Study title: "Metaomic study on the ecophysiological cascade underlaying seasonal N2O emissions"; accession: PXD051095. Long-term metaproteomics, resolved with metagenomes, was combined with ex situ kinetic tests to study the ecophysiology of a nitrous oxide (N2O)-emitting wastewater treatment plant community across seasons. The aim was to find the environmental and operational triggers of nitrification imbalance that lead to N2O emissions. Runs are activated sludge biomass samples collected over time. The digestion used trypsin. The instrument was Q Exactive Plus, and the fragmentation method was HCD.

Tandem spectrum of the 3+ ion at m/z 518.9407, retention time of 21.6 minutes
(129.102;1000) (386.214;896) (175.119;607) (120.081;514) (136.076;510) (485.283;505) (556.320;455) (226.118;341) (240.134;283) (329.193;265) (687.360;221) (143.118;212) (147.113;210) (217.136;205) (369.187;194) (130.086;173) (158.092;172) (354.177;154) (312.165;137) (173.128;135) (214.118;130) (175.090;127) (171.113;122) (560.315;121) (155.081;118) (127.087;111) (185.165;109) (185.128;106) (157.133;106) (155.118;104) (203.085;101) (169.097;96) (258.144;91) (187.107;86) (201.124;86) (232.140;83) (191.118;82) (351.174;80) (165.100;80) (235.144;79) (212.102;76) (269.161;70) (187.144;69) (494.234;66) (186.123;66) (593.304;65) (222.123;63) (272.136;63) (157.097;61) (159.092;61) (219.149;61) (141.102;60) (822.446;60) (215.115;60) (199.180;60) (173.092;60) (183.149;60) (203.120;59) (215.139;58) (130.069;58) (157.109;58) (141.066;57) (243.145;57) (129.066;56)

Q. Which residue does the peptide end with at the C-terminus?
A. Arginine (R)

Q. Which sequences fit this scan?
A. EKPQQGTVMAVGPGR
Confidence: 0.99

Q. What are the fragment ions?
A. y1-H2O 157.109, y1-NH3 158.092, y3^2+ 165.100, b3-H2O^2+ 169.097, y1 175.119, GPG internal 212.102, y2-NH3 215.115, y2 232.140, b2-H2O 240.134, y5^2+ 243.145, b2 258.144, y3-NH3 312.165, y3 329.193, PQQ internal 354.177, y4-NH3 369.187, y4 386.214, y5 485.283, y6 556.320, b5-H2O 593.304, y7 687.360

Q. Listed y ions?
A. y1, y2, y3, y4, y5, y6 and y7.